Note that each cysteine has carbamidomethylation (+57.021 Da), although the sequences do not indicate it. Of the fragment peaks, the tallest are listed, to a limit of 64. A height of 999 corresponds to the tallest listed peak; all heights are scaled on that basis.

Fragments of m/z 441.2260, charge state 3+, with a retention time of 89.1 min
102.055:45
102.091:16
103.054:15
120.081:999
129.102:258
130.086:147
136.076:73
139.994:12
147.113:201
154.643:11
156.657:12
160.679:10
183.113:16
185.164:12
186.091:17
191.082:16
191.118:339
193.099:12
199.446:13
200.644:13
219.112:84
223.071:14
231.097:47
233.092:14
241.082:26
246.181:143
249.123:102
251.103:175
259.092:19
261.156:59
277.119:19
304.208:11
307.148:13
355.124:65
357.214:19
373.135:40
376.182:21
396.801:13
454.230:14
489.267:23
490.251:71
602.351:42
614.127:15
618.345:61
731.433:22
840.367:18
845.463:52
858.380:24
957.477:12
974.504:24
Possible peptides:
#1 AFEENLKDEVK (confidence 99%)
Theoretical neutral mass: 1320.6561 Da
Backbone bonds with an ion: 8 of 10
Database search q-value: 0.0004
Protein: Chaperone protein HtpG (htpG, A0AAW9K7R7)
Organism: Helicobacter pylori
Order not shown by the fragments: A1-F2, D8-E9
Fragment assignments: 147.11 [y1] | 246.18 [y2] | 490.25 [y4] | 618.35 [y5] | 731.43 [y6] | 845.46 [y7] | 974.50 [y8] | 219.11 [b2] | 129.10 [y1-18] | 130.09 [y1-17] | 357.21 [y3-18] | 957.48 [y8-17] | 191.12 [a2] | 231.10 [int. EE-28] | 241.08 [int. EE-18] | 249.12 [int. FE-28] | 259.09 [int. EE] | 277.12 [int. FE] | 355.12 [int. EEN-18] | 373.14 [int. EEN] | 102.06 [Imm-E] | 120.08 [Imm-F]

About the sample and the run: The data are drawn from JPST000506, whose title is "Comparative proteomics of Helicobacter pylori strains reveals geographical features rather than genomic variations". Sample conditions: organism: Helicobacter pylori. Proteolysis: trypsin.